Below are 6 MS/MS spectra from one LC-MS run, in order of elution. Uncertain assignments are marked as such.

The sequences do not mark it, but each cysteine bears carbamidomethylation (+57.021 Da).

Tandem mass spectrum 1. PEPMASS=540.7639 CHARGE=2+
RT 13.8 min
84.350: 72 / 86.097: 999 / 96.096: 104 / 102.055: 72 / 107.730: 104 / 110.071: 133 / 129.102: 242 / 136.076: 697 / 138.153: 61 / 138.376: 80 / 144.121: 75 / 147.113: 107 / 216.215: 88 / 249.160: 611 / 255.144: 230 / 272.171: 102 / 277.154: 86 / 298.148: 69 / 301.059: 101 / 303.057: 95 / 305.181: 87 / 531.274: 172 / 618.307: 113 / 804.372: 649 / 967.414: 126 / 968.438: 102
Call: IYGESPESAK
Confidence in the match: 0.99
Marked peaks: 86.097 Imm-L/I, 136.076 Imm-Y, 804.372 y8, 249.160 a2, 129.102 y1-H2O, 531.274 y5, 618.307 y6, 147.113 y1, 305.181 y3, 277.154 b2, 102.055 Imm-E

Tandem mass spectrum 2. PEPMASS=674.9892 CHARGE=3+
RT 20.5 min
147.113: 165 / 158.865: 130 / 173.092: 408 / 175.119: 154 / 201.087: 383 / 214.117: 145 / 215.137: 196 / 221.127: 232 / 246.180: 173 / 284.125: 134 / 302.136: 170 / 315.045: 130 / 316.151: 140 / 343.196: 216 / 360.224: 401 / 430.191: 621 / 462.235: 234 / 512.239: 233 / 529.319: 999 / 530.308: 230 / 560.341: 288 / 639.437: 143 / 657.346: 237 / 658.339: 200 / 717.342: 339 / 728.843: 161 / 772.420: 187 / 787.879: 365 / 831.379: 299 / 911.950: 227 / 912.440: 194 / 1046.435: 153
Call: AETFTQEYSGHKDPSAVR
Confidence in the match: 0.90
Marked peaks: 529.319 y5, 173.092 a2, 201.087 b2, 787.879 y14++, 911.950 y16++, 772.420 y7, 302.136 b3, 728.843 y13-NH3++, 175.119 y1, 284.125 b3-H2O

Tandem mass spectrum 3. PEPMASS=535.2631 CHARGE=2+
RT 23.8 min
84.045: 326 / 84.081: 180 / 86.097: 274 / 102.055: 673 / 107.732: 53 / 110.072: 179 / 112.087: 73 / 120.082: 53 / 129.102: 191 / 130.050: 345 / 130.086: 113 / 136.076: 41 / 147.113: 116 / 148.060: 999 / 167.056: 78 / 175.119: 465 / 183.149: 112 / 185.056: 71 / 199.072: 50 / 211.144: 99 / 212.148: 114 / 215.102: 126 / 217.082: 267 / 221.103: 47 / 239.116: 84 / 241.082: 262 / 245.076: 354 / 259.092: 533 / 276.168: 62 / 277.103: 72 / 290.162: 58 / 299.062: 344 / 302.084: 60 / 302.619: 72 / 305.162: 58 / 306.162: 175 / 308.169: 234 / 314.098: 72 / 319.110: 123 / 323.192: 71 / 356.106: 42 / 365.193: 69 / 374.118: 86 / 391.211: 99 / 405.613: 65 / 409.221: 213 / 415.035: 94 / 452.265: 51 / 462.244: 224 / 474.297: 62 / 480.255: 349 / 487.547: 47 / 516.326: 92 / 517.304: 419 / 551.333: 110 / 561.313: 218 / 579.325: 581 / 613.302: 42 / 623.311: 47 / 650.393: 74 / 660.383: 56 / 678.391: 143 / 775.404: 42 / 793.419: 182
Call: GLHTAVVDEE
Confidence in the match: 0.99
Marked peaks: 148.060 y1, 102.055 Imm-E, 579.325 b6, 259.092 y2-H2O, 245.076 DE internal, 480.255 b5, 130.050 y1-H2O, 84.045 Imm-E-H2O, 86.097 Imm-L/I, 217.082 DE-CO internal, 308.169 b3, 462.244 b5-H2O, 561.313 b6-H2O, 409.221 b4, 793.419 b8, 110.072 Imm-H, 678.391 b7, 215.102 VD internal, 551.333 a6, 391.211 b4-H2O, 374.118 y3-H2O, 239.116 HT internal, 650.393 a7, 277.103 y2, 290.162 b6++, 660.383 b7-H2O, 221.103 HT-H2O internal, 775.404 b8-H2O

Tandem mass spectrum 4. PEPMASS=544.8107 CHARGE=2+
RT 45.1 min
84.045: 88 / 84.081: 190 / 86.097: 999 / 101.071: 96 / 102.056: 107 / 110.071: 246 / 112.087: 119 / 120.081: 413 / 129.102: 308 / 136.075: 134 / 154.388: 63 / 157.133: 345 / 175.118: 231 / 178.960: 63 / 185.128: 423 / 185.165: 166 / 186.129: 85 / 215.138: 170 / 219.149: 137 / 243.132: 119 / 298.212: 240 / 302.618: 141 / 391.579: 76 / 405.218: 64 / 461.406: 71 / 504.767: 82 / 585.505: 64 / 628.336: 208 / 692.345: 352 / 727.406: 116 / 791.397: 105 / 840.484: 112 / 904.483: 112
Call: AILVGEALM(ox)R
Confidence in the match: 0.90
Marked peaks: 86.097 Imm-L/I, 185.128 b2, 692.345 y6, 157.133 a2, 298.212 b3, 175.118 y1, 628.336 y6-CH4SO, 112.087 Imm-R-NH3, 727.406 y7-CH4SO, 904.483 y8, 102.056 Imm-E, 791.397 y7, 84.045 Imm-E-H2O, 186.129 b2 iso1

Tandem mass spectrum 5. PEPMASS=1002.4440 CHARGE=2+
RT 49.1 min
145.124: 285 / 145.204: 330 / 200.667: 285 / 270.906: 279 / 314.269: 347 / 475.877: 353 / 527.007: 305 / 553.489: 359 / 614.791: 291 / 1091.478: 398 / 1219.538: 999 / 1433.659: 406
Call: EGPSEADVGAALESEDSGAGR
Confidence in the match: 0.60
Other candidates: something unlisted (confidence 0.40)
Marked peaks: 1219.538 y13, 1433.659 y15, 1091.478 y11

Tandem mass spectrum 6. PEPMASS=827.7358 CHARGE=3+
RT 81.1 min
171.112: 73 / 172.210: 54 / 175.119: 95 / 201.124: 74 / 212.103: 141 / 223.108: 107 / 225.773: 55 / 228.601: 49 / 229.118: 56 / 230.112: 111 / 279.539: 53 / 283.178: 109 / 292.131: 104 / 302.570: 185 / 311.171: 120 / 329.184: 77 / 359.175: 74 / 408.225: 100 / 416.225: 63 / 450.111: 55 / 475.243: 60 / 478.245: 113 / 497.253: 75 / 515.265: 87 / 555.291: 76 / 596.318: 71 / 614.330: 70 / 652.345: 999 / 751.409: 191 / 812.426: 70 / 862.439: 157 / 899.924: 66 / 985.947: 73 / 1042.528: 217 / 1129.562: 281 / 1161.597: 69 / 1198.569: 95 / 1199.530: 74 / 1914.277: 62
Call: AGTVWVNSYNM(ox)LSYQVPFGGFK
Confidence in the match: 0.90
Marked peaks: 652.345 y6, 1129.562 y10, 1042.528 y9, 751.409 y7, 862.439 y8-NH3, 212.103 b3-H2O, 311.171 b4-H2O, 230.112 b3, 292.131 YQ internal, 408.225 y4, 515.265 b5, 329.184 b4, 555.291 y5, 497.253 b5-H2O, 201.124 TV internal, 596.318 b6-H2O, 614.330 b6

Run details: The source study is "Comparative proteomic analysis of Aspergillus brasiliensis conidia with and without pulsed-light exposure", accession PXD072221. The sample originates from Aspergillus brasiliensis CBS 101740. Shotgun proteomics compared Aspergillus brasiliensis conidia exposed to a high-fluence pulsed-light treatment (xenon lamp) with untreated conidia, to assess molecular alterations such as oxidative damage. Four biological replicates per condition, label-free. Recorded for this sample: strain: CBS 101740; material: conidia; treatment: pulsed light; dose: 1.24 J/cm2. Enzyme used for proteolysis: trypsin. Acquisition was done on Q Exactive HF.